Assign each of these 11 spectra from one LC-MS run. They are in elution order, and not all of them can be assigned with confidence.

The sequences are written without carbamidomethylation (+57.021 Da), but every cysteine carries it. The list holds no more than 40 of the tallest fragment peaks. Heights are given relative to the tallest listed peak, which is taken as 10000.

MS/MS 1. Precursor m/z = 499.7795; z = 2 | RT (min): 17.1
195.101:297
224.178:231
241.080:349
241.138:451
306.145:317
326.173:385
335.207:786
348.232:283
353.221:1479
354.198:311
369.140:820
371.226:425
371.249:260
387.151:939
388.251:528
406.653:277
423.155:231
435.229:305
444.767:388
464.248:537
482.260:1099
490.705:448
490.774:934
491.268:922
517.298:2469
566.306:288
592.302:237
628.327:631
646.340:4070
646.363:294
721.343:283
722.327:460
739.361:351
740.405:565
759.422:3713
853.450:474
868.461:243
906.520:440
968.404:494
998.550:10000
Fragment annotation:
b3-H2O 335.207
b3 353.221
internal-EEQ-H2O 369.140
y3-NH3 371.226
internal-EEQ 387.151
y3 388.251
b4-H2O 464.248
b4 482.260
precursor-H2O++ 490.774
precursor-NH3++ 491.268
y4 517.298
y5-H2O 628.327
y5 646.340
b6-H2O 721.343
b6-NH3 722.327
b6 739.361
y6 759.422
precursor 998.550
Sequences that fit: {"(pyro)-EKLEEQIK": "more likely than not"}

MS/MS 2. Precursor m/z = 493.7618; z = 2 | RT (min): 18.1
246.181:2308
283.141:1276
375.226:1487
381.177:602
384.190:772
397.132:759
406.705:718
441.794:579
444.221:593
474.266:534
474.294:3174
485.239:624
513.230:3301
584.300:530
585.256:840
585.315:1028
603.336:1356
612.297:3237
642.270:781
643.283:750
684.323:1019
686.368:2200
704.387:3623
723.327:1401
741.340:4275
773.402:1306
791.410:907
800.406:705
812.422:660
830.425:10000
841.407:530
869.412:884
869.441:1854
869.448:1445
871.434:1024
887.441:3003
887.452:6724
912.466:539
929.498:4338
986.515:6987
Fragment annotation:
y2 246.181
b4 283.141
y3 375.226
b5 384.190
y8-H2O++ 406.705
y9++ 444.221
y4 474.294
precursor-NH3++ 485.239
b6 513.230
a7 584.300
y5-H2O 585.315
y5 603.336
b7 612.297
y6-H2O 686.368
y6 704.387
b8-H2O 723.327
b8 741.340
y7 773.402
y8-H2O 812.422
y8 830.425
y9-H2O 869.441
y9 887.452
precursor 986.515
Sequences that fit: {"VGGS(-h2o)TEVEVK": "about even", "VGGST(-h2o)EVEVK": "less likely"}
Localization is not certain.
Species: Caulobacter vibrioides

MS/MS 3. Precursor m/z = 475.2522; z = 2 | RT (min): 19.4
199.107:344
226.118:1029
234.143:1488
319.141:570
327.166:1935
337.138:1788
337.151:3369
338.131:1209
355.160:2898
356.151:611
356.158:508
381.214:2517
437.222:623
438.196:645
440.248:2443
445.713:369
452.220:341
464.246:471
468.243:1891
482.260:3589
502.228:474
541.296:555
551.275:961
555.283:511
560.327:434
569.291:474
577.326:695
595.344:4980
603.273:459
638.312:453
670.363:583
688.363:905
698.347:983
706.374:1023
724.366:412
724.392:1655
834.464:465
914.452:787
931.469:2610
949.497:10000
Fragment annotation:
b2 226.118
y2 234.143
a3 327.166
b3-H2O 337.151
b3-NH3 338.131
b3 355.160
y3 381.214
a4 440.248
y4-H2O 464.246
b4 468.243
y4 482.260
a5 541.296
b5-H2O 551.275
b5 569.291
y5-H2O 577.326
y5 595.344
b6-H2O 698.347
y6-H2O 706.374
y6 724.392
y7-H2O 834.464
precursor 949.497
Sequences that fit: {"D(-h2o)KEITFSK": "about even", "DKE(-h2o)ITFSK": "less likely"}
Localization is not certain.
Species: Caulobacter vibrioides

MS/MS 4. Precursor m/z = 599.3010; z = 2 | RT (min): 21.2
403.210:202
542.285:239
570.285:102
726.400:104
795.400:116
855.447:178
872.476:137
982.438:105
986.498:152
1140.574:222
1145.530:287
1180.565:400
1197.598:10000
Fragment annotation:
y3 403.210
y4-NH3 542.285
y6-NH3 726.400
b7 795.400
y7-NH3 855.447
y7 872.476
y8-NH3 986.498
y9 1140.574
precursor 1197.598
Sequences that fit: {"GHMEAIRPMR": "highly likely"}
Modified residues: none; Formula: C49H84N18O13S2; Precursor mass error: -2.7 ppm; Species: Caulobacter vibrioides; Order not fixed by the main ion series: H2-M3, E4-R7, P8-R10

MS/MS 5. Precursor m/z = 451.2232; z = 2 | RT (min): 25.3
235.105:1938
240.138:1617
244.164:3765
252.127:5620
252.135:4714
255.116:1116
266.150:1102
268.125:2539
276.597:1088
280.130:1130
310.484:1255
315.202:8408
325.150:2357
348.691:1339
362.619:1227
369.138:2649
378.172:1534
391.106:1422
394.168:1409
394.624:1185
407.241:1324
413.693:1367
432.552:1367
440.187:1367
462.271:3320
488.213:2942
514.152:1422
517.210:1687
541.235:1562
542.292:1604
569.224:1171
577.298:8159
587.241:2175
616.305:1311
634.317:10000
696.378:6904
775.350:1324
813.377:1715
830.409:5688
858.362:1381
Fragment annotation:
a3 240.138
y2 244.164
b3 268.125
y3 315.202
b4 325.150
internal-D(-h2o)VGD 369.138
y4 462.271
y5 577.298
b6 587.241
y6-H2O 616.305
y6 634.317
y8-NH3 813.377
y8 830.409
Sequences that fit: {"AD(-h2o)VGDFAPK": "highly likely"}
Modified residues: dehydration on D2; Formula: C41H60N10O13; Precursor mass error: -2.5 ppm; Species: Caulobacter vibrioides; Order not fixed by the main ion series: D2-V3, P8-K9

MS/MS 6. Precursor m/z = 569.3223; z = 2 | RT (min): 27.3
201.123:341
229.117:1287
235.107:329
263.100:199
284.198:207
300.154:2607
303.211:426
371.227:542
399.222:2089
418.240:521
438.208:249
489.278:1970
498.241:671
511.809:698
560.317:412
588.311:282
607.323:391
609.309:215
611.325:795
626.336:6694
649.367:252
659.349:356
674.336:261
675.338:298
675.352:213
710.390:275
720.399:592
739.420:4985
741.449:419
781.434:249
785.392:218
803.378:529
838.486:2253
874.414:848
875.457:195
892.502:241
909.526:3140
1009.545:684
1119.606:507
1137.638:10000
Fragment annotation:
a2 201.123
b2 229.117
internal-LAV 284.198
b3 300.154
y2 303.211
a4 371.227
b4 399.222
y3 418.240
y4 489.278
y9++ 511.809
precursor-H2O++ 560.317
y5-NH3 609.309
y5 626.336
b6 649.367
b7 720.399
y6 739.420
y7 838.486
y8-NH3 892.502
y8 909.526
precursor 1137.638
Sequences that fit: {"DLAVIHADRK": "almost certain"}
Modified residues: none; Formula: C49H84N16O15; Precursor mass error: -0.1 ppm; Species: Caulobacter vibrioides; Order not fixed by the main ion series: R9-K10

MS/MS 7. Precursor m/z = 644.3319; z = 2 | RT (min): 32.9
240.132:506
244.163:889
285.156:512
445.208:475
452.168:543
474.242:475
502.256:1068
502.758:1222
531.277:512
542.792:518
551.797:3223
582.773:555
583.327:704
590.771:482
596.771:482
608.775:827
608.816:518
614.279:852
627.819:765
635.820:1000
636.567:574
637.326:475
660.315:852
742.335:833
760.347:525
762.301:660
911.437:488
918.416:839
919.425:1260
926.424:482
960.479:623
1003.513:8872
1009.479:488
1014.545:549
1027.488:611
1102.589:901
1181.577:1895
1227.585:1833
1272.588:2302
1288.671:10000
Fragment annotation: no ion series assigned
Sequences that fit: none found

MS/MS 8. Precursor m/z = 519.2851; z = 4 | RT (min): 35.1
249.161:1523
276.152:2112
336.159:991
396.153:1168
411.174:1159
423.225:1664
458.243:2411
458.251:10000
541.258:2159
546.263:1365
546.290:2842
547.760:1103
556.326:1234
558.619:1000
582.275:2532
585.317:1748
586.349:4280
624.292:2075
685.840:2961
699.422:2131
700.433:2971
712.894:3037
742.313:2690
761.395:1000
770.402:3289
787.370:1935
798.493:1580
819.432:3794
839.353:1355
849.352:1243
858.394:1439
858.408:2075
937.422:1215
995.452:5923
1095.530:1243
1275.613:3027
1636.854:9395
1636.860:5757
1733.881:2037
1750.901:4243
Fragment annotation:
y3 458.251
y14+++ 546.290
y4 586.349
y5 699.422
y12++ 712.894
y13-H2O++ 761.395
y13++ 770.402
y6 798.493
y14 1636.854
y15-NH3 1733.881
y15 1750.901
Sequences that fit: {"LPLNPN(deam)GRPNSDVLKPWR": "highly likely"}
Modified residues: deamidation on N6; Formula: C93H148N28O26; Precursor mass error: -0.3 ppm; Species: Caulobacter vibrioides; Order not fixed by the main ion series: L1-L3, G7-D12, P16-R18

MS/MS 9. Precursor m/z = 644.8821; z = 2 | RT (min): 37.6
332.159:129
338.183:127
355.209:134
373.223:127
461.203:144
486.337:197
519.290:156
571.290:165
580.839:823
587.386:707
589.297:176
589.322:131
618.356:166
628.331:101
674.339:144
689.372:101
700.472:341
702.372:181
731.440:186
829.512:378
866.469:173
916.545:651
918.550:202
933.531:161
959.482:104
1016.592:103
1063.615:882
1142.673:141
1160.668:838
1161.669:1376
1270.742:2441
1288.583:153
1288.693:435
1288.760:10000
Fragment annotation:
internal-PFS 332.159
b3-H2O 355.209
b3 373.223
internal-PFSE 461.203
y4 486.337
b5-H2O 571.290
y10++ 580.839
y5 587.386
b5 589.297
y6 700.472
b6 702.372
y7 829.512
y8 916.545
y9 1063.615
y10 1160.668
precursor 1288.760
Sequences that fit: {"KPFSEITIVVR": "almost certain"}
Modified residues: none; Formula: C60H101N15O16; Precursor mass error: -4.2 ppm; Species: Caulobacter vibrioides; Order not fixed by the main ion series: I8-R11

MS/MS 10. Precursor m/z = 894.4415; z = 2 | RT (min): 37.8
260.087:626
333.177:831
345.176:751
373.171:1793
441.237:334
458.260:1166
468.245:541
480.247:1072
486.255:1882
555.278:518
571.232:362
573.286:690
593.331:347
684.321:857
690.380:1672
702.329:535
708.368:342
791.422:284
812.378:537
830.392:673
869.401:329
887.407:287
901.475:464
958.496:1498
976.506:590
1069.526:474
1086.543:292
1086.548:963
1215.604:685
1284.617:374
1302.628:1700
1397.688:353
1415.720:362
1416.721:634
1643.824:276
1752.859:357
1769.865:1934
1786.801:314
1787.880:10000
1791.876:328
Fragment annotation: no ion series assigned
Sequences that fit: unassigned

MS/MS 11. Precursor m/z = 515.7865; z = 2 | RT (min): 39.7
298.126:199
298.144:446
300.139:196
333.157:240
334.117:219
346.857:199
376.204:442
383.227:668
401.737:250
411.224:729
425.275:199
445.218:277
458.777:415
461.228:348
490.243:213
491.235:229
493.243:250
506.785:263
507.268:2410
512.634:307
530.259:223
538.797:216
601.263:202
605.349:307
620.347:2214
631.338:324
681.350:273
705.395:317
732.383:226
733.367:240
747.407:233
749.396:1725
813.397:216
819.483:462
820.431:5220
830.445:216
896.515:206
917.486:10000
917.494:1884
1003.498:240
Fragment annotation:
internal-NFA 333.157
a4 383.227
b4 411.224
y4-NH3 490.243
precursor-H2O++ 506.785
y4 507.268
y5 620.347
y6 749.396
y7 820.431
y8 917.486
Sequences that fit: {"IPAELNFAR": "almost certain"}
Modified residues: none; Formula: C47H75N13O13; Precursor mass error: -2.2 ppm; Species: Caulobacter vibrioides; Order not fixed by the main ion series: N6-R9

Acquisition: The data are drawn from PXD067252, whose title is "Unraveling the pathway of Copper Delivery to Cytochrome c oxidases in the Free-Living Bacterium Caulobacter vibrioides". Species sampled: Caulobacter vibrioides NA1000. The sample: strain: NA1000; material: whole cells. The enzyme used for digestion was trypsin. Instrument: timsTOF Pro.